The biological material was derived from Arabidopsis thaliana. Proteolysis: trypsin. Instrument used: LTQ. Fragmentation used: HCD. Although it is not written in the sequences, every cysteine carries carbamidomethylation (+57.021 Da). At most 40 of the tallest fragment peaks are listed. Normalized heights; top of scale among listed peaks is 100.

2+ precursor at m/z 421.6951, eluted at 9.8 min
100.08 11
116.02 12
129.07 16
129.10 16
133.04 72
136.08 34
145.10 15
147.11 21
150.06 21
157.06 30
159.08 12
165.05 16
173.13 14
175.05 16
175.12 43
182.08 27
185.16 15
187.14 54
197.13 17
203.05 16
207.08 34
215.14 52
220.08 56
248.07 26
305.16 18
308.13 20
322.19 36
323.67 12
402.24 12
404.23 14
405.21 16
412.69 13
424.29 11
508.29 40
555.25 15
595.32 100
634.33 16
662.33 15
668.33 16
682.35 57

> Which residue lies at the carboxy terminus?
Arginine [R].

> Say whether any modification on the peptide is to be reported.
No, there is none to report.

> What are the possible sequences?
CSSSVFR
Certainty: very high

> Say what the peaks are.
595.32 (y5); 133.04 (a1); 682.35 (y6); 220.08 (a2); 175.12 (y1); 508.29 (y4); 322.19 (y2); 248.07 (b2); 305.16 (y2-NH3); 404.23 (y3-NH3); 412.69 (prec-H2O^2)

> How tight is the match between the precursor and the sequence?
Using the theoretical m/z of 421.6949, one obtains an error of +0.5 ppm.

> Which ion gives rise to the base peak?
What appears at m/z 595.32 is y5, namely the last 5 residues (SSVFR), charge 1+.

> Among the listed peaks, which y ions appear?
y1, y2, y4, y5 and y6.

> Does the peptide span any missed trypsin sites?
Zero missed sites.